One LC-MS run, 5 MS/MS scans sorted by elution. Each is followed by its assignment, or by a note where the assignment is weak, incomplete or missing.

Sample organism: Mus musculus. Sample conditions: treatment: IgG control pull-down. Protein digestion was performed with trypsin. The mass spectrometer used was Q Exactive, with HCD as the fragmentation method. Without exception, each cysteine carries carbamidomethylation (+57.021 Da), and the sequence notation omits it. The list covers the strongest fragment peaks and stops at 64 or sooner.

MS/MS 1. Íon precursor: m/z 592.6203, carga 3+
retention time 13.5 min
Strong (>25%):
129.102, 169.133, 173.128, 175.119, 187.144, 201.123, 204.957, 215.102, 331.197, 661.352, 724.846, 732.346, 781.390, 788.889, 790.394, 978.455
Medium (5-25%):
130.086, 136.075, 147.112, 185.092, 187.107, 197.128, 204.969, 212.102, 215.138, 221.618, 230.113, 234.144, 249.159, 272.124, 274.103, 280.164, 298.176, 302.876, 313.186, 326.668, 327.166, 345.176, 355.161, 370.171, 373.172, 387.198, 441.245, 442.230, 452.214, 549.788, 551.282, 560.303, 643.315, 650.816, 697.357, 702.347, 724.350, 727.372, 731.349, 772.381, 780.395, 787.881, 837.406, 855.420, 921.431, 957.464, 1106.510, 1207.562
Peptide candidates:
* VDGTPVTQGMETTQPSK: 99%
Explained peaks: 147.112 [y1]; 234.144 [y2]; 331.197 [y3]; 560.303 [y5]; 661.352 [y6]; 790.394 [y7]; 921.431 [y8]; 978.455 [y9]; 1106.510 [y10]; 1207.562 [y11]; 702.347 [y13²⁺]; 215.102 [b2]; 272.124 [b3]; 373.172 [b4]; 855.420 [b9]; 129.102 [y1-H2O]; 130.086 [y1-NH3]; 313.186 [y3-H2O]; 441.245 [y4-H2O]; 442.230 [y4-NH3]; 221.618 [y4-NH3²⁺]; 772.381 [y7-H2O]; 355.161 [b4-H2O]; 452.214 [b5-H2O]; 551.282 [b6-H2O]; 780.395 [b8-H2O]; 837.406 [b9-H2O]; 187.107 [a2]; 345.176 [a4]; 274.103 [internal DGT]; 280.164 [internal TPV-H2O]; 298.176 [internal TPV]; 327.166 [internal TQP]

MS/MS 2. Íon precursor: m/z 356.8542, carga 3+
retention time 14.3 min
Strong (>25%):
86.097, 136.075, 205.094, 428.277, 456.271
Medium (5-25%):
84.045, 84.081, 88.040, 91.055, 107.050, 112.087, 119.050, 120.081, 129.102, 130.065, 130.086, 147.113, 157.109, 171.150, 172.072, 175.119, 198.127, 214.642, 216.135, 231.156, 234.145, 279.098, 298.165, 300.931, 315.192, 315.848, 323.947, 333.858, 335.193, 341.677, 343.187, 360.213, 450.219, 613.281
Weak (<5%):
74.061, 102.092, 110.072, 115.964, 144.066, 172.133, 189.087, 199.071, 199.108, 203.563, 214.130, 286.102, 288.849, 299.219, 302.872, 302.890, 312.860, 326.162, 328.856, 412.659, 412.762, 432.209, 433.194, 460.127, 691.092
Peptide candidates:
* RWIYDTSK: 99%
Explained peaks: 147.113 [y1]; 74.061 [y1²⁺]; 234.145 [y2]; 335.193 [y3]; 450.219 [y4]; 613.281 [y5]; 343.187 [b2]; 456.271 [b3]; 129.102 [y1-H2O]; 130.086 [y1-NH3]; 216.135 [y2-H2O]; 432.209 [y4-H2O]; 433.194 [y4-NH3]; 326.162 [b2-NH3]; 315.192 [a2]; 428.277 [a3]; 189.087 [internal TS]; 279.098 [internal YD]; 84.081 [K-NH3 immonium]; 86.097 [L/I immonium]; 88.040 [D immonium]; 112.087 [R-NH3 immonium]; 136.075 [Y immonium]

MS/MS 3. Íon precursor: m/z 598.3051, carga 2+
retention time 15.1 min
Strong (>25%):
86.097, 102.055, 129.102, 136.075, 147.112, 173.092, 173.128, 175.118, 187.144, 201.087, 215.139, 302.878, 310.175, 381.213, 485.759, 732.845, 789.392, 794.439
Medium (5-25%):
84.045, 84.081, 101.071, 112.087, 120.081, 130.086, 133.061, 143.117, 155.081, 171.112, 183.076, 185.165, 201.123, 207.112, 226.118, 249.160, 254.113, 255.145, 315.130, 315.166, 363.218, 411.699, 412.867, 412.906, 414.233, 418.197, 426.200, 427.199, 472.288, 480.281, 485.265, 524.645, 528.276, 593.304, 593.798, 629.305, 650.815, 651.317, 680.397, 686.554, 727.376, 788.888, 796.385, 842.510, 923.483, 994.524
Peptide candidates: no peptide assigned

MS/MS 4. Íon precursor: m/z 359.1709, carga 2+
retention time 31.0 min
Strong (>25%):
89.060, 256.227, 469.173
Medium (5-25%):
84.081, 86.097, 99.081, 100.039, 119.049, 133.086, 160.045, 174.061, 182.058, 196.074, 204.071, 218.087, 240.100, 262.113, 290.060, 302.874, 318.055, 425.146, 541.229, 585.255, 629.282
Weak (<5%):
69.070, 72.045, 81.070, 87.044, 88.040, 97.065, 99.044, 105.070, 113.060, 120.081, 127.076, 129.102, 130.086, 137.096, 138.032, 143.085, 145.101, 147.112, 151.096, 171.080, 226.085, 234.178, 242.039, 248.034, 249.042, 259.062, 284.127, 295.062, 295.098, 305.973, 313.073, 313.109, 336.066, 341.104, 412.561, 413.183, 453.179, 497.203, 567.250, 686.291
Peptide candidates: no reliable match

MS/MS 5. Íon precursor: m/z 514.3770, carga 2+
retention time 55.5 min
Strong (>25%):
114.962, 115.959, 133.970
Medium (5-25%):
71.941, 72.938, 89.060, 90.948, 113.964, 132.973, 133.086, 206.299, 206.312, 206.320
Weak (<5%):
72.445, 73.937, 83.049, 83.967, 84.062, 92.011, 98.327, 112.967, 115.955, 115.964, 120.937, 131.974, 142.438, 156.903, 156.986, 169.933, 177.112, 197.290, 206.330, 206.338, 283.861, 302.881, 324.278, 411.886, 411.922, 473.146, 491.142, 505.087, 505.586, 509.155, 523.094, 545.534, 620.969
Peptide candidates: no peptide assigned